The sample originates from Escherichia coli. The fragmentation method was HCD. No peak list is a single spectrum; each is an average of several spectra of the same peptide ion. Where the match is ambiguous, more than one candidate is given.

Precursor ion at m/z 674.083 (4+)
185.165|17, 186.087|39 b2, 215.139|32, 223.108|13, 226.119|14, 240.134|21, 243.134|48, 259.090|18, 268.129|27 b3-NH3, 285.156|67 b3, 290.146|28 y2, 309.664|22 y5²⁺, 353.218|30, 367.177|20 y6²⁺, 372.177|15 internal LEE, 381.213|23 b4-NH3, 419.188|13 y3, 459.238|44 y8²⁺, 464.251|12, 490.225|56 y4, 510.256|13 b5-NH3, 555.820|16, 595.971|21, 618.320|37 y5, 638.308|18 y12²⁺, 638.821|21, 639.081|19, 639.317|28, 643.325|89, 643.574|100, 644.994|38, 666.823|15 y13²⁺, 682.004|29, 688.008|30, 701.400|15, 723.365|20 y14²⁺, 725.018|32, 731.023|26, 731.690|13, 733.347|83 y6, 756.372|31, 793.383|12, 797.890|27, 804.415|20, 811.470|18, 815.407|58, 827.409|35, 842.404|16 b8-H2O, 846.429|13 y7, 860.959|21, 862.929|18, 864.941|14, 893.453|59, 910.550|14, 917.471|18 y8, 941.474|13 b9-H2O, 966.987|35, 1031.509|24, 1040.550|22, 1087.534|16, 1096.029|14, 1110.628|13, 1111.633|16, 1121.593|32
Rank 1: QGVLEEFGVTM[Carbamidomethyl]IGATADAIDKAEDR (confidence 98%)
Mods: carbamidomethylation on M11 | Monoisotopic mass: 2692.3014 Da | Share of listed intensity explained: 34% | Bond coverage: 12 of 24 | From protein: Carbamoyl phosphate synthase large chain (carB, P00968) | Location: 105-129 | Taxon: Escherichia coli | Residues whose order the peaks leave open: Q1-G2, L4-M11, A14-D17, D24-R25